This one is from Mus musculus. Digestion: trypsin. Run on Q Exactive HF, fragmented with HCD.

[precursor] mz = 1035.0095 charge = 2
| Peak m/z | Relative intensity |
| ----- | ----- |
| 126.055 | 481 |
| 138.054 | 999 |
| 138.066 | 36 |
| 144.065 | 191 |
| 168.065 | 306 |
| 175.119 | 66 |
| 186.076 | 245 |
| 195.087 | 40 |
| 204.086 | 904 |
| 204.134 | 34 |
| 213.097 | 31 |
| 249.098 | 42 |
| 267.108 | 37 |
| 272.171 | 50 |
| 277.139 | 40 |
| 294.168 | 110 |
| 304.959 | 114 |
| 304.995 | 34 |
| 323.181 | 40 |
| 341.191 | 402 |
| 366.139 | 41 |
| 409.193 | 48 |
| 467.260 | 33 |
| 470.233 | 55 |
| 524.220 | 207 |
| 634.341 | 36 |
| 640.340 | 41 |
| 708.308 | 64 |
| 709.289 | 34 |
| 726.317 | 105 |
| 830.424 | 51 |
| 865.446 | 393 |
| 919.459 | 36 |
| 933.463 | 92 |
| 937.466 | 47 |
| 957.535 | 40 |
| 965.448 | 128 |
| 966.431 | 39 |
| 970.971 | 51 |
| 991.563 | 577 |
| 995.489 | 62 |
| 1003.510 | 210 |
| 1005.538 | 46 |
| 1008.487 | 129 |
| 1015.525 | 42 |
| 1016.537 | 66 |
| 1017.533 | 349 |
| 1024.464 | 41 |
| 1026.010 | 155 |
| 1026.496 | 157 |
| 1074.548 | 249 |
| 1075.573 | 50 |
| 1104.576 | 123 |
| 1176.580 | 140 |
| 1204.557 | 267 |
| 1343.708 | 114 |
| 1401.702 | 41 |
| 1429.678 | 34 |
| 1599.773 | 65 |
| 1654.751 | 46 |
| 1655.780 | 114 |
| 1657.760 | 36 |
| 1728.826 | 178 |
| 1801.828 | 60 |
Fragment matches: 204.134 y2 +GK, 341.191 y3 +H, 470.233 y4 +E, 640.340 y6 +GL, 865.446 y8 +PQ, 1104.576 y11 +APA, 1343.708 y14 +PAA, 294.168 b2 +HR, 409.193 b3 +D, 524.220 b4 +D, 726.317 b6 +TT, 965.448 b9 +PAA, 1204.557 b12 +APA, 1429.678 b14 +PQ, 1599.773 b16 +GL, 1728.826 b17 +E, 933.463 b18++ +H, 323.181 y3-H2O, 919.459 y9-NH3, 1015.525 y10-H2O, 277.139 b2-NH3, 708.308 b6-H2O, 709.289 b6-NH3, 1176.580 a12, 1026.010 p-H2O++, 1026.496 p-NH3++
Sequences that fit:
1. HRDDTTPAAAPAPQGLEHGK - 99%
Formula: C87H137N29O30
Precursor error: -2.0 ppm
Cleavages seen: 10 of 19
Source protein: FAD-linked sulfhydryl oxidase ALR (Gfer, P56213)
Protein positions: 42-61
Observed mass: 2068.004 Da